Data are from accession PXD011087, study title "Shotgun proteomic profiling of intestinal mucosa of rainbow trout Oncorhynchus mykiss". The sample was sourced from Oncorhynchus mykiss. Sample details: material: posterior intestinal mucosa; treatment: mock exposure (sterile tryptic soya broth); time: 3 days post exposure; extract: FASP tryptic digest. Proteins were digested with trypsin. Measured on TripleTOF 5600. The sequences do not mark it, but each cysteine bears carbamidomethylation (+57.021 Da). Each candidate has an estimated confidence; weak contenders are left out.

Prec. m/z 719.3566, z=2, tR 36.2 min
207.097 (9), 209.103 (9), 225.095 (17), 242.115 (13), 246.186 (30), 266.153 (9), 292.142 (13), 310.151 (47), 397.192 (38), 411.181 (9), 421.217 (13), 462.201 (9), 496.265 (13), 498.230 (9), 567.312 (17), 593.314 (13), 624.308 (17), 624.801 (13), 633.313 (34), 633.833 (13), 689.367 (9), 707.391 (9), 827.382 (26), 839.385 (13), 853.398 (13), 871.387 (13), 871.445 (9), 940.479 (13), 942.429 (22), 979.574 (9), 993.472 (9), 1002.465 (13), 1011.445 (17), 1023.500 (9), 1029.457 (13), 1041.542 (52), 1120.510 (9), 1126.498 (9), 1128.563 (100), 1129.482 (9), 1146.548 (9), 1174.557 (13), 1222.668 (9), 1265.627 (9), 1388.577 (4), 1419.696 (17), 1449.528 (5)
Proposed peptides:
1) TAHSTIMEASYVK 99%
Modified residues: none
Molecular formula: C62H100N16O21S
Calculated mass: 1436.6970 Da
Intensity explained: 59%
Measured neutral mass: 1436.699 Da
Order taken from the database: T1-A2, M7-E8, Y11-K13
Peak assignments: [(209.103, "AH internal"), (292.142, "b_3-H2O"), (310.151, "b_3"), (498.230, "b_5"), (567.312, "y_5"), (593.314, "b_6-H2O"), (624.308, "y_11-H2O++"), (624.801, "y_11-NH3++"), (633.313, "y_11++"), (827.382, "y_7"), (853.398, "b_8-H2O"), (871.387, "b_8"), (940.479, "y_8"), (942.429, "b_9"), (1011.445, "b_10-H2O"), (1023.500, "y_9-H2O"), (1029.457, "b_10"), (1041.542, "y_9"), (1128.563, "y_10"), (1265.627, "y_11")]